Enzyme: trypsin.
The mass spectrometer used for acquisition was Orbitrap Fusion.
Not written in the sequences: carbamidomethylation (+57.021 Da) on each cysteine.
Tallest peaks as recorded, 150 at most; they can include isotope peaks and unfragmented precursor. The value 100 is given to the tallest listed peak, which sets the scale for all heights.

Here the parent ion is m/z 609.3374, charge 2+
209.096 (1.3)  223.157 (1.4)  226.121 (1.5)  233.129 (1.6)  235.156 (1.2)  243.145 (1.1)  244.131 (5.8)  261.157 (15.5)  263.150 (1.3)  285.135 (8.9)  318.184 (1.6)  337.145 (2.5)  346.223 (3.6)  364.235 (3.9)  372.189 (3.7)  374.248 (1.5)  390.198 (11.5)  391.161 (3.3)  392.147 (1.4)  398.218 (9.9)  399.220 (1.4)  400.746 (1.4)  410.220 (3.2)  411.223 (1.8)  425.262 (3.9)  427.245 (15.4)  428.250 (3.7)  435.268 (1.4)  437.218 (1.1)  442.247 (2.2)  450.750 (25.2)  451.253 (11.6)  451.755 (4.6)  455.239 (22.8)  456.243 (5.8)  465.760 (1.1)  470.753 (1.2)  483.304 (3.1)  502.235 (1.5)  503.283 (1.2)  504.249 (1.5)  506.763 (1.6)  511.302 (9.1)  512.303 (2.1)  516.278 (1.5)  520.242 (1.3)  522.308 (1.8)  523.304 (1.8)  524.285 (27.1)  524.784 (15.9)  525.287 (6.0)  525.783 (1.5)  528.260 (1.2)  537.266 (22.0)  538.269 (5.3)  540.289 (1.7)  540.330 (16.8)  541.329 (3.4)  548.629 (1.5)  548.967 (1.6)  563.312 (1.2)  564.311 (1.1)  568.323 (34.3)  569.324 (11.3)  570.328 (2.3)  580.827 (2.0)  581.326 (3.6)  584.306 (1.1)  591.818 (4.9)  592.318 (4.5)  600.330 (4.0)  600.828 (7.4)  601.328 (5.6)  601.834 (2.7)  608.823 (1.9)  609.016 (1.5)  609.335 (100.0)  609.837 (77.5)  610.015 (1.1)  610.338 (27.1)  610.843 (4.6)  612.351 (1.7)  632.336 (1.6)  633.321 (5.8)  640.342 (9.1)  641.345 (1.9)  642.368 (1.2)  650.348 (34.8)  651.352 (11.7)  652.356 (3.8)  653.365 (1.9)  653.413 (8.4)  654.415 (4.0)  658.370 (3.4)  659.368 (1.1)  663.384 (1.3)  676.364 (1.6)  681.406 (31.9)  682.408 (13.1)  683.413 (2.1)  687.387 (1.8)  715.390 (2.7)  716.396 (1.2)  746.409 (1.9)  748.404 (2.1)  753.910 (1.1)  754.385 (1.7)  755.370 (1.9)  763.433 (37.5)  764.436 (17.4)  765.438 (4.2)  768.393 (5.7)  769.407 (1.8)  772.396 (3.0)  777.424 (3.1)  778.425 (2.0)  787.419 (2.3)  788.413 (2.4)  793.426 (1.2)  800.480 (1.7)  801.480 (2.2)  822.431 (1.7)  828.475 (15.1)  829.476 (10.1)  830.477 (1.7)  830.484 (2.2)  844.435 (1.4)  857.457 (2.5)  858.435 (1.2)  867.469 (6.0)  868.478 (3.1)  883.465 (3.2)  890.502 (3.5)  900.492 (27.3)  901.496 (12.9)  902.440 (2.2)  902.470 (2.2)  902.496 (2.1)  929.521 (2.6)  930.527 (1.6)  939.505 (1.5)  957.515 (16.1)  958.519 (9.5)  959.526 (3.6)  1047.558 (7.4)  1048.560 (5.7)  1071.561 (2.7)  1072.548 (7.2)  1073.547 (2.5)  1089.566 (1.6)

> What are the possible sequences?
GLFHLLFENK
Reliability: almost certain

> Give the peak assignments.
- 243.145: y2-H2O
- 244.131: y2-NH3
- 261.157: y2
- 285.135: internal FH
- 318.184: b3
- 364.235: internal HLL
- 372.189: y3-H2O
- 390.198: y3
- 391.161: internal FEN
- 398.218: internal LFH
- 399.220: internal LFH+i
- 427.245: a4
- 428.250: a4+i
- 450.750: y7(2+)
- 451.253: y7(2+)+i
- 451.755: y7(2+)+2i
- 455.239: b4
- 456.243: b4+i
- 503.283: internal LLFE
- 511.302: internal LFHL
- 512.303: internal LFHL+i
- 520.242: y4-NH3
- 524.285: y8(2+)
- 524.784: y8(2+)+i
- 525.287: y8(2+)+2i
- 537.266: y4
- 538.269: y4+i
- 540.330: a5
- 541.329: a5+i
- 568.323: b5
- 569.324: b5+i
- 570.328: b5+2i
- 580.827: y9(2+)
- 600.330: p-H2O(2+)
- 600.828: p-NH3(2+)
- 601.328: p-NH3(2+)+i
- 601.834: p-NH3(2+)+2i
- 609.335: p(2+)
- 609.837: p(2+)+i
- 610.338: p(2+)+2i
- 610.843: p(2+)+3i
- 632.336: y5-H2O
- 633.321: y5-NH3
- 650.348: y5
- 651.352: y5+i
- 652.356: y5+2i
- 653.365: y5+3i
- 653.413: a6
- 654.415: a6+i
- 681.406: b6
- 682.408: b6+i
- 683.413: b6+2i
- 746.409: y6-NH3
- 763.433: y6
- 764.436: y6+i
- 765.438: y6+2i
- 800.480: a7
- 828.475: b7
- 829.476: b7+i
- 830.477: b7+2i
- 830.484: b7+2i
- 883.465: y7-NH3
- 900.492: y7
- 901.496: y7+i
- 902.496: y7+2i
- 929.521: a8
- 930.527: a8+i
- 939.505: b8-H2O
- 957.515: b8
- 958.519: b8+i
- 959.526: b8+2i
- 1047.558: y8
- 1048.560: y8+i
- 1071.561: b9
Likely also present: AIHILNNLAVDLDHLR [z=3] - y3 425.262, b4 435.268, y4 540.289, y6 768.393, y7 867.469